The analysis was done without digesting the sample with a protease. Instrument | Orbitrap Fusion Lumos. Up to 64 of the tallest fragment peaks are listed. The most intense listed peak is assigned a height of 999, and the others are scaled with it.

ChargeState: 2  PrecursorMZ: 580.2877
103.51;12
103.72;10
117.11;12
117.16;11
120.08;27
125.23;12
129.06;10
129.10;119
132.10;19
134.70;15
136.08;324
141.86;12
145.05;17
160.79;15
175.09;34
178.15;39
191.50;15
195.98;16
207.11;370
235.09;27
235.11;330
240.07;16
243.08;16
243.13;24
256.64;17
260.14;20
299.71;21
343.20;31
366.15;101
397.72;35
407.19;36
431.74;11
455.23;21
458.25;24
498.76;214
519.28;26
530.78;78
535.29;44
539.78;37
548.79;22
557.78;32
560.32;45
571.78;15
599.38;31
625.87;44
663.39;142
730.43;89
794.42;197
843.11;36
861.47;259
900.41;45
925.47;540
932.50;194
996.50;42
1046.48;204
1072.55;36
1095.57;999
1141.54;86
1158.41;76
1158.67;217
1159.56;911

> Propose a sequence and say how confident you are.
YAMMKKM[Oxidation]QL
Estimated probability: 0.99

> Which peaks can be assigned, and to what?
1159.56 precursor+
925.47 y7+
207.11 a2+
235.11 b2+
136.08 Y immonium
861.47 y7-CH4SO+
498.76 y8++
794.42 y6+
932.50 y8-CH4SO+
663.39 y5+
366.15 b3+
730.43 y6-CH4SO+
900.41 b7+
535.29 y4+
996.50 y8+
407.19 y3+
397.72 y6++
599.38 y5-CH4SO+
343.20 y3-CH4SO+
519.28 int MMKK
243.13 y2-NH3+
132.10 y1+
571.78 precursor-NH3++

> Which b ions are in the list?
b2, b3 and b7.